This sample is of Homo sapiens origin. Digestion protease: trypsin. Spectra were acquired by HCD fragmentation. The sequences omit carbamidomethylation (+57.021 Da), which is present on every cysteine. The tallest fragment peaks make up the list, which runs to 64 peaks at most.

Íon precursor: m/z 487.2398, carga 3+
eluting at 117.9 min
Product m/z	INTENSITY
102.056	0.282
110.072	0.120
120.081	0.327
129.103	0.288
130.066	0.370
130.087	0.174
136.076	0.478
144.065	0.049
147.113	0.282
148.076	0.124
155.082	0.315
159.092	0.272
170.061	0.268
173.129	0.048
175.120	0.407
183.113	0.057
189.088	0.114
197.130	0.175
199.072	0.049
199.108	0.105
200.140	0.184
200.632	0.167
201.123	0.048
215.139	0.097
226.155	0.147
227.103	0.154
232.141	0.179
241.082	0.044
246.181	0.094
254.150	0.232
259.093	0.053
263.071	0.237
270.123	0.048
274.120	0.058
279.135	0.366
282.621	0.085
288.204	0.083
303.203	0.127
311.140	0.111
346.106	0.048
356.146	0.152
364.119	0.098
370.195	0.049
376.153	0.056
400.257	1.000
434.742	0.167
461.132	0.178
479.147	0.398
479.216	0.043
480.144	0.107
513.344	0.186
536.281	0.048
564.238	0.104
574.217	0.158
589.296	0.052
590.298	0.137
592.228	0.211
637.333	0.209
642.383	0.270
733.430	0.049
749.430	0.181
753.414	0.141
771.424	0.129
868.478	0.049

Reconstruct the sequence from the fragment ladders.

With m/z 487.2398 and charge 3+, the precursor has a neutral mass of 1458.698 Da.

Starting from water plus a proton (19.018), the y series reads from the C-terminus:
y1 147.113: +128.095 = K
y2 246.181: +99.068 = V
y3 303.203: +57.022 = G
y4 400.257: +97.054 = P
y5 513.344: +113.087 = L/I
y6 642.383: +129.039 = E
y7 771.424: +129.041 = E
y8 868.478: +97.054 = P
Subtracting the last y ion from MH+: 591.23 = a gap of unknown composition

We read the b series from the N-terminus, starting from a proton (1.007):
b? 364.119: +363.112 = a gap of unknown composition
b? 479.147: +115.028 = D
b? 592.228: +113.081 = L/I

Reading, N- to C-terminus: (363.112 Da)DLPEELPGVK (unresolved stretches are given as masses). Read L as L or I.

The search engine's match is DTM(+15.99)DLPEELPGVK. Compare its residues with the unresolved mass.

363.112 Da is DTM(+15.99), whose residues add up to 363.110.
Calculated mass 1458.691 Da; observed 1458.698 Da.

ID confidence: 0.99
Peak annotations: 400.257 [y4] | 479.147 [b4] | 129.103 [y1-H2O] | 102.056 [imm(E)] | 147.113 [y1] | 642.383 [y6] | 254.150 [internal-PGV] | 592.228 [b5] | 513.344 [y5] | 461.132 [b4-H2O] | 130.087 [y1-NH3] | 200.632 [y4++] | 434.742 [y8++] | 574.217 [b5-H2O] | 356.146 [internal-PEE] | 753.414 [y7-H2O] | 771.424 [y7] | 303.203 [y3] | 189.088 [a2] | 564.238 [a5] | 364.119 [b3] | 246.181 [y2] | 376.153 [internal-M(+15.99)DL] | 868.478 [y8] | 199.072 [b2-H2O] | 346.106 [b3-H2O]